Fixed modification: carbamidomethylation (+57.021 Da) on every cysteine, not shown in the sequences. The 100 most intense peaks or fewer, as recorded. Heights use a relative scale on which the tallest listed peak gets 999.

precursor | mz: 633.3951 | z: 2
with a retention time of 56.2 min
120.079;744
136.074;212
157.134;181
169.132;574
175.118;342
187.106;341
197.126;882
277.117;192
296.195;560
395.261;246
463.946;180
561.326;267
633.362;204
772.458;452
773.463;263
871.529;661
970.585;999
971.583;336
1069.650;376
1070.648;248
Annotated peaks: y1 +R (175.118), y6 (772.458), y7 +V (871.529), y8 +V (970.585), y9 +V (1069.650), b2 +VP (197.126), b3 +V (296.195), b4 +V (395.261), a2 (169.132), y6 iso1 (773.463), y8 iso1 (971.583), y9 iso1 (1070.648)
Call: VPVVVEIILER
Est. probability: 99%
Mods: none; Error: +0.1 ppm; Explained intensity: 72%; Measured neutral mass: 1264.776 Da

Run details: Enzyme used for proteolysis: trypsin. Mass spectrometer: Orbitrap Exploris 480. Fragmentation method: HCD.